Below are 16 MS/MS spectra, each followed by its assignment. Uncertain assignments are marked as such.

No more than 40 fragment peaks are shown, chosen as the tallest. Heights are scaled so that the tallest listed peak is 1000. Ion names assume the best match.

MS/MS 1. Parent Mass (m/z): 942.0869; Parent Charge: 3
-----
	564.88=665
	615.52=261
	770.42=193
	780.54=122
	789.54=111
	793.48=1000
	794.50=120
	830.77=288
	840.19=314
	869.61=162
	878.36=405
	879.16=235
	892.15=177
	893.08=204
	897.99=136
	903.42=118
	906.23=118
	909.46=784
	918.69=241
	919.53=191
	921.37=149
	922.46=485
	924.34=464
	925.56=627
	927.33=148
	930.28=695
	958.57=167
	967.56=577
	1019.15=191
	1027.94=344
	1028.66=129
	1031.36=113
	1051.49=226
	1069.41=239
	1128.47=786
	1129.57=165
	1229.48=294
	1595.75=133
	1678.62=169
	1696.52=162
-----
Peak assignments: 793.48 (y7); 1031.36 (y9); 1128.47 (y10); 564.88 (y10++); 1229.48 (y11); 615.52 (y11++); 878.36 (y17++); 1027.94 (y20++); 918.69 (y27+++); 770.42 (b8); 1069.41 (b11); 1595.75 (b17); 869.61 (y17-H2O++); 1019.15 (y20-H2O++); 1051.49 (b11-H2O); 789.54 (b17-H2O++); 967.56 (b21-H3PO4++); 909.46 (precursor-H3PO4+++); 794.50 (y7 isotope); 1129.57 (y10 isotope)
Best hit: AGKS[Phospho]GTSTPTTPGSTAITPGT[Phospho]PPSYSSR
ID confidence: less likely
Alternative assignments: AGKSGTST[Phospho]PTTPGSTAITPGT[Phospho]PPSYSSR - less likely; AGKSGTS[Phospho]TPTTPGSTAITPGT[Phospho]PPSYSSR - less likely; AGKSGT[Phospho]STPTTPGSTAITPGT[Phospho]PPSYSSR - less likely
The fragments leave the site open.
Observed mass: 2823.239 Da

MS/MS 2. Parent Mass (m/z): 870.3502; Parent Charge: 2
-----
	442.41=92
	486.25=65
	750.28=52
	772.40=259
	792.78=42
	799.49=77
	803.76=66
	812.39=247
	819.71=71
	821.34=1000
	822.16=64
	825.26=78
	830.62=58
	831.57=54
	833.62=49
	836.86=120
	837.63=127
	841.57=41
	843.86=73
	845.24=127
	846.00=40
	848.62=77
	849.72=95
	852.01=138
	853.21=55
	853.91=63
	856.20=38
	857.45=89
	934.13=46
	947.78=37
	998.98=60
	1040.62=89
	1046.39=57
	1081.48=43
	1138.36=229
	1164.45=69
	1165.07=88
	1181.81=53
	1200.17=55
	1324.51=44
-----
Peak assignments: 442.41 (y4); 799.49 (y7); 1081.48 (y9); 1138.36 (y10); 1324.51 (y12); 1040.62 (y10-H3PO4); 821.34 (precursor-H3PO4++)
Best hit: TS[Phospho]FSVGS[Phospho]DDELGPIR
ID confidence: about even
Alternative assignments: T[Phospho]SFSVGS[Phospho]DDELGPIR - less likely; TSFS[Phospho]VGS[Phospho]DDELGPIR - less likely
The fragments leave the site open.
Observed mass: 1738.686 Da

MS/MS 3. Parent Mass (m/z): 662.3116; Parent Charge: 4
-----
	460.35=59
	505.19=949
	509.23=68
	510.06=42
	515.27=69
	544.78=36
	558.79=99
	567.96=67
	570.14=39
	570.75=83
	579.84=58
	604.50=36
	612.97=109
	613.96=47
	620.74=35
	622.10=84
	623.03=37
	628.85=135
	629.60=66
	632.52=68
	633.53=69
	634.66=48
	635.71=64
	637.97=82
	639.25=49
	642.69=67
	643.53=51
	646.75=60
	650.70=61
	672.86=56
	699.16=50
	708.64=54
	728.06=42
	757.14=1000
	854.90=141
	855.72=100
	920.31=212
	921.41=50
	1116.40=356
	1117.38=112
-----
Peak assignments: 579.84 (y10++); 672.86 (y11++); 708.64 (y12++); 505.19 (y13+++); 854.90 (y15++); 920.31 (b8-H2O); 558.79 (b10-H2O++); 570.75 (y15+++ or y10-H2O++); 757.14 (y13++ or y6); 1116.40 (b10-H2O or y20-H2O++); 637.97 (precursor-H3PO4++++)
Best hit: ETS[Phospho]PTRGEPVPAWEGKSPEQEVR
ID confidence: more likely than not
Alternative assignments: ET[Phospho]SPTRGEPVPAWEGKSPEQEVR - less likely; ETSPT[Phospho]RGEPVPAWEGKSPEQEVR - less likely
The fragments leave the site open.
Observed mass: 2645.217 Da

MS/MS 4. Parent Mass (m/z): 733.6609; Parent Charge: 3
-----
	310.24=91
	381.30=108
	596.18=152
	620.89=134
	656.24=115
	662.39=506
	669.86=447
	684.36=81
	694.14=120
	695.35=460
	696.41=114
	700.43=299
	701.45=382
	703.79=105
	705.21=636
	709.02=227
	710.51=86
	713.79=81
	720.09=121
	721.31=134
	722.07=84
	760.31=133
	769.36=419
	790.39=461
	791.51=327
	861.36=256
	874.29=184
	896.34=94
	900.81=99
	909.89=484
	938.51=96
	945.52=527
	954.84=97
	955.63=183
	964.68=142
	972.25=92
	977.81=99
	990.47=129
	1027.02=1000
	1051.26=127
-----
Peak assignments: 310.24 (y2); 381.30 (y3); 662.39 (y6); 790.39 (y7); 861.36 (y8); 990.47 (y9); 694.14 (b5); 1051.26 (b8); 669.86 (b11++); 705.21 (b12++); 769.36 (b13++); 874.29 (b15++); 909.89 (b16++); 945.52 (b17++); 1027.02 (b18++); 620.89 (b11-H3PO4++); 656.24 (b12-H3PO4++); 760.31 (b13-H2O++); 896.34 (b17-H3PO4++); 977.81 (b18-H3PO4++); 596.18 (b5-H3PO4 or b10-H2O++); 900.81 (b16-H2O++ or y17-H3PO4++); 701.45 (precursor-H3PO4+++)
Best hit: HYS[Phospho]PEDELSAEAQPIAAYK
ID confidence: highly likely
Observed mass: 2197.961 Da

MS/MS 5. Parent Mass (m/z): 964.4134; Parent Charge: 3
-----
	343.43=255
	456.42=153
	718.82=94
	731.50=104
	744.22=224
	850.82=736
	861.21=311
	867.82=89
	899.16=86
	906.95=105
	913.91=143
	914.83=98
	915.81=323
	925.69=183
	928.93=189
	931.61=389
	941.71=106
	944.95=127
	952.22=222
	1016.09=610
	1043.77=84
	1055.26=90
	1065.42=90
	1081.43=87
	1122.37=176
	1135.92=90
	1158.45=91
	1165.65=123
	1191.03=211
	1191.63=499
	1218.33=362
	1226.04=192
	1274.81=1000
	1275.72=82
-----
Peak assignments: 343.43 (y3); 456.42 (y4); 1043.77 (y9); 718.82 (y12++); 850.82 (y14++); 928.93 (y15++); 1016.09 (y17++); 1065.42 (y18++); 1122.37 (y19++); 1165.65 (y20++); 906.95 (y24+++); 861.21 (b8); 1191.63 (b11); 1218.33 (b21++); 1135.92 (b20-H2O++); 1226.04 (b22-H3PO4++); 1274.81 (b23-H3PO4++); 931.61 (precursor-H3PO4+++)
Best hit: [Acetyl]-MDSDASLVSSRPS[Phospho]S[Phospho]PEPDDLFLPAR
ID confidence: highly likely
Observed mass: 2890.218 Da

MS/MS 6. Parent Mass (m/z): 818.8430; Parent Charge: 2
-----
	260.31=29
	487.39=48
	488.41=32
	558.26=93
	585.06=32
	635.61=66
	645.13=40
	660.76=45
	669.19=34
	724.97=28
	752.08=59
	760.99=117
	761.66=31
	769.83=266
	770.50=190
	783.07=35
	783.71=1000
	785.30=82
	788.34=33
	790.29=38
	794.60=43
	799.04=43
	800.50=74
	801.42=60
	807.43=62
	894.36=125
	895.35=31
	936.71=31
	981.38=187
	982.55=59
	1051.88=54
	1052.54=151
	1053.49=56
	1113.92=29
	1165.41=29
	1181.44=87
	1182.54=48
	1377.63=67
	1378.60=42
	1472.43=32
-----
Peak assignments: 260.31 (y2); 807.43 (y7); 894.36 (y8); 981.38 (y9); 1052.54 (y10); 1181.44 (y11); 585.06 (b5); 1377.63 (b13); 790.29 (y7-NH3); 487.39 (b5-H3PO4); 558.26 (b6-H3PO4); 645.13 (b7-H3PO4); 1472.43 (b14-H2O); 769.83 (precursor-H3PO4++); 895.35 (y8 isotope); 982.55 (y9 isotope); 1053.49 (y10 isotope); 1182.54 (y11 isotope); 1378.60 (b13 isotope)
Best hit: SNS[Phospho]SEASSGDFLDLK
ID confidence: about even
Alternative assignments: S[Phospho]NSSEASSGDFLDLK - less likely; SNSS[Phospho]EASSGDFLDLK - less likely
The fragments leave the site open.
Observed mass: 1635.671 Da

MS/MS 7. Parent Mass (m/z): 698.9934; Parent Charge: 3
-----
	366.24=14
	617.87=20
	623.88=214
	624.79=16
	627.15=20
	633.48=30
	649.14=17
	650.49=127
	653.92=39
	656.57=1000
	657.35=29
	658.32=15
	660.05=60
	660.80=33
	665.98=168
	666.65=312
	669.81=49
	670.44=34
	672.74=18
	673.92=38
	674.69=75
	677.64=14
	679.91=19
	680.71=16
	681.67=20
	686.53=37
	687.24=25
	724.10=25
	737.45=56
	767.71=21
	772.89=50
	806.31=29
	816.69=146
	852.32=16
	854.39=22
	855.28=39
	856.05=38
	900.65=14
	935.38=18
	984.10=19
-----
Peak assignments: 653.92 (y12++); 772.89 (y14++); 816.69 (y15++); 656.57 (y18+++); 854.39 (b17++); 724.10 (y14-H3PO4++); 767.71 (y15-H3PO4++); 650.49 (y18-H2O+++); 623.88 (y18-H3PO4+++ or y17+++); 666.65 (precursor-H3PO4+++)
Best hit: GAPS[Phospho]ASAS[Phospho]PTEAGPLRPQIK
ID confidence: more likely than not
Alternative assignments: GAPSAS[Phospho]AS[Phospho]PTEAGPLRPQIK - less likely
The fragments leave the site open.
Observed mass: 2093.958 Da

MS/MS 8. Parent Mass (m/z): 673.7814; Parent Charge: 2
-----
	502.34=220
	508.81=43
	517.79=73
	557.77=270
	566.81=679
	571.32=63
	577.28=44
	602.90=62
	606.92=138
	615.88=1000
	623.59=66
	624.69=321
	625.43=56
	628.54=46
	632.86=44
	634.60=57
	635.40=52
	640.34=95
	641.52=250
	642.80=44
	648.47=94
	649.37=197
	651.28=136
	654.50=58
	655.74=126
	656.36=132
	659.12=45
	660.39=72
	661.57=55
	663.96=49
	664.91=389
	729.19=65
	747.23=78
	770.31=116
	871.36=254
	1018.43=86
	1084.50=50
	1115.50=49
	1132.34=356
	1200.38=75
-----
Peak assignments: 502.34 (y4); 770.31 (y6); 871.36 (y7); 1018.43 (y8); 1132.34 (y9); 566.81 (y9++); 577.28 (b5); 1200.38 (b10); 571.32 (y5-H3PO4); 651.28 (y5-H2O); 1115.50 (y9-NH3); 517.79 (y9-H3PO4++); 557.77 (y9-H2O++); 660.39 (b6-H2O); 747.23 (b7-H3PO4); 624.69 (precursor-H3PO4++); 664.91 (precursor-H2O++)
Best hit: TLNM[Oxidation]TTS[Phospho]PEEK
ID confidence: almost certain
Observed mass: 1345.548 Da

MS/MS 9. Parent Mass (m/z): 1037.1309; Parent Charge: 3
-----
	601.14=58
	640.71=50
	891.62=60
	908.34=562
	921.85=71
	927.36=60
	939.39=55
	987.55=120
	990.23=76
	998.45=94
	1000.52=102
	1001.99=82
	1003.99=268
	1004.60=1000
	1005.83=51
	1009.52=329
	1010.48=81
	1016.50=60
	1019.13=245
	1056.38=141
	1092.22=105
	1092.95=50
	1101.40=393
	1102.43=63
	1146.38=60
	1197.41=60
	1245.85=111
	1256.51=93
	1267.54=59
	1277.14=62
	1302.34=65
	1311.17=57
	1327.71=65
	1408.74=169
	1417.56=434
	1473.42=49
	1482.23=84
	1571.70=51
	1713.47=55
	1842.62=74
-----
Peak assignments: 908.34 (y8); 1009.52 (y9); 1267.54 (y11); 927.36 (y17++); 601.14 (b6); 1056.38 (b10); 1256.51 (b12); 1327.71 (b13); 1571.70 (b15); 1842.62 (b18); 921.85 (b18++); 1101.40 (b21++); 1417.56 (b27++); 1482.23 (b28++); 1245.85 (y23-H2O++); 939.39 (b9-H2O); 1408.74 (b27-H2O++); 1092.22 (y21-H3PO4++ or b21-H2O++); 1004.60 (precursor-H3PO4+++); 1010.48 (y9 isotope)
Best hit: VLSSTINNQVAEADEAAEEETPDS[Phospho]PGVEK
ID confidence: highly likely
Observed mass: 3108.371 Da

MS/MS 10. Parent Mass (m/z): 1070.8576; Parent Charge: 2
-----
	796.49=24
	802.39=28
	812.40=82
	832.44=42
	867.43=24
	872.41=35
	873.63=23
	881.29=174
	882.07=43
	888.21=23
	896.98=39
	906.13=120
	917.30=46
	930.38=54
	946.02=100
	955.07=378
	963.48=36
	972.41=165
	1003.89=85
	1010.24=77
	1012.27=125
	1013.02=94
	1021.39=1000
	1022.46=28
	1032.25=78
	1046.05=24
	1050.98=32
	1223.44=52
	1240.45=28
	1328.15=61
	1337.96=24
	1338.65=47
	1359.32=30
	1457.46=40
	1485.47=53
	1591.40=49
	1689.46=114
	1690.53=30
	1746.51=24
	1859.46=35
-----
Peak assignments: -
Best hit: no reliable match
Observed mass: 2139.701 Da

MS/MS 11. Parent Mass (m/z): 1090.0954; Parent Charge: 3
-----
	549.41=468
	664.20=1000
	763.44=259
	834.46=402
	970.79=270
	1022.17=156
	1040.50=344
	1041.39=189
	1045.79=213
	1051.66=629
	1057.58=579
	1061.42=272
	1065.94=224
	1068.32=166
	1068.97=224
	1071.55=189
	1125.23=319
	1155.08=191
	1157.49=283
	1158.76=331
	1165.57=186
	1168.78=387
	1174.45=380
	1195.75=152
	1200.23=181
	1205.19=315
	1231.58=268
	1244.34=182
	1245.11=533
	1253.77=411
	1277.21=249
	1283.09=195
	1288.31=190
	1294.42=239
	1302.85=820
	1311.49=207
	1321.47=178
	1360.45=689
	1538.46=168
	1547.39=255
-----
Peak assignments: 549.41 (y4); 664.20 (y5); 763.44 (y6); 834.46 (y7); 1068.32 (y9); 1231.58 (y10); 1174.45 (b19++); 1253.77 (b21++); 1302.85 (b22++); 1547.39 (b26++); 970.79 (b17-H3PO4++); 1165.57 (b19-H2O++); 1311.49 (b23-H3PO4++); 1360.45 (b23++ or b24-H3PO4++); 1057.58 (precursor-H3PO4+++)
Best hit: S[Phospho]AVHYDEDSGSEEET[Phospho]LQYFSAVDPNYR
ID confidence: less likely
Alternative assignments: S[Phospho]AVHYDEDSGS[Phospho]EEETLQYFSAVDPNYR - less likely; S[Phospho]AVHYDEDS[Phospho]GSEEETLQYFSAVDPNYR - less likely; SAVHYDEDSGS[Phospho]EEET[Phospho]LQYFSAVDPNYR - less likely
The fragments leave the site open.
Observed mass: 3267.264 Da

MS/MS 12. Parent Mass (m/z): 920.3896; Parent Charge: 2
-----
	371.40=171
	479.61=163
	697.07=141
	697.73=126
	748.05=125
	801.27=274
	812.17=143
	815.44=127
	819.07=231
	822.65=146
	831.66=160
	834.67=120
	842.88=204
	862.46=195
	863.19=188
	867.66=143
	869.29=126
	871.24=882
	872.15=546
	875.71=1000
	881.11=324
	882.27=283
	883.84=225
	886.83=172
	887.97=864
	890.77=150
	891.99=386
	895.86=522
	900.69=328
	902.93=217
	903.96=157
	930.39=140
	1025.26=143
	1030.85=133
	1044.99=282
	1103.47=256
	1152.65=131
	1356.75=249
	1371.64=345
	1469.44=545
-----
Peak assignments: 371.40 (y4); 815.44 (y8); 930.39 (y9); 1356.75 (y13); 1025.26 (b10); 1469.44 (b14); 812.17 (b9-H3PO4); 1371.64 (b14-H3PO4); 871.24 (precursor-H3PO4++)
Best hit: S[Phospho]SASAPDVDDPEAFPALA
ID confidence: less likely
Alternative assignments: SSAS[Phospho]APDVDDPEAFPALA - less likely; SS[Phospho]ASAPDVDDPEAFPALA - less likely
The fragments leave the site open.
Observed mass: 1838.765 Da

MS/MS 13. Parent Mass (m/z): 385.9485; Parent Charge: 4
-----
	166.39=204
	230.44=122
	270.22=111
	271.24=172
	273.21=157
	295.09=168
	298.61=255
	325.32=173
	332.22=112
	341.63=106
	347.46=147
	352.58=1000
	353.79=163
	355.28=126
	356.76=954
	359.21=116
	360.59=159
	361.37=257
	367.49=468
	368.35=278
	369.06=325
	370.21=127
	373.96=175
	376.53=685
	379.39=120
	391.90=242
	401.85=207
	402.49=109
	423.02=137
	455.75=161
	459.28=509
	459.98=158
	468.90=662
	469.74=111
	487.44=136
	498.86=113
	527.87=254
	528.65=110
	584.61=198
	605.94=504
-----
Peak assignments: 401.85 (y6++); 459.28 (y7++); 527.87 (y8++); 352.58 (y8+++); 584.61 (y9++); 468.90 (y11+++); 487.44 (b4); 498.86 (b8++); 605.94 (b10++)
Best hit: HHVLHDQEVDRR
ID confidence: highly likely
Observed mass: 1539.765 Da

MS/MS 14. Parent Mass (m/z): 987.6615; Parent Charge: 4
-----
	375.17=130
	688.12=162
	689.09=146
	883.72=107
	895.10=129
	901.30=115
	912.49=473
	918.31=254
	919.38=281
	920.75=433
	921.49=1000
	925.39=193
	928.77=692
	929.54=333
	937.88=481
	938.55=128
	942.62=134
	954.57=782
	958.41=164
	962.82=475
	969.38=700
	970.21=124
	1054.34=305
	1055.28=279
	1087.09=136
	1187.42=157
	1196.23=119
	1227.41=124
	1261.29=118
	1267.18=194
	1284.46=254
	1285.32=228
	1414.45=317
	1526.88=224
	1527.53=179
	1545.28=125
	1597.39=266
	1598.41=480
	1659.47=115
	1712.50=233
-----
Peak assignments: -
Best hit: unassigned
Observed mass: 3946.617 Da

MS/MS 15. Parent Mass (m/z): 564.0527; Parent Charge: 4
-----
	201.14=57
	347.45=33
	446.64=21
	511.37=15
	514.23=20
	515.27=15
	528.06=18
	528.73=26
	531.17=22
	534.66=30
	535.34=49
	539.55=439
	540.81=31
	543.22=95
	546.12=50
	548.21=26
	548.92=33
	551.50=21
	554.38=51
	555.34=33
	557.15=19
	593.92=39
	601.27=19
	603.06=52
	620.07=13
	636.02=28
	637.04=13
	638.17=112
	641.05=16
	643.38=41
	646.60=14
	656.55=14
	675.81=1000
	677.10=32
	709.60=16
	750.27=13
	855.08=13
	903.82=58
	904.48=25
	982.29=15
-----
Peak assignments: -
Best hit: no confident match
Observed mass: 2252.182 Da

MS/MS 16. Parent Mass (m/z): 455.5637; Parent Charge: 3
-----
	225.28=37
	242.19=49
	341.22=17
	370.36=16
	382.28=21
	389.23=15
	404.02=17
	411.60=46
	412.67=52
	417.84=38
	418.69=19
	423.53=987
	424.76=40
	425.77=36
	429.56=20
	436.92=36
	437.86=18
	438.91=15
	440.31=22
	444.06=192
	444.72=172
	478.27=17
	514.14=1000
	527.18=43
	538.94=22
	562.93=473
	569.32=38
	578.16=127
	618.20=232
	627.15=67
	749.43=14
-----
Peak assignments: -
Best hit: no peptide assigned
Observed mass: 1363.669 Da

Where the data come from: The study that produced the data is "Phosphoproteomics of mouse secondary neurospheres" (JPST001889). The sample material stems from Mus musculus. The study asks whether chitinase-like protein 3 (CHIL3), secreted by endothelial colony-forming cells, acts as a niche factor for neural stem cells. Mouse secondary neurospheres were cultured with recombinant CHIL3 or with control medium plus FGF-2 and EGF for 3 or 7 days, and their phosphoproteomes were compared by label-free nanoLC-MS/MS. The proteins had been digested by trypsin. Run on LTQ Orbitrap. MS2 resolution: low (0.5 m/z tolerance).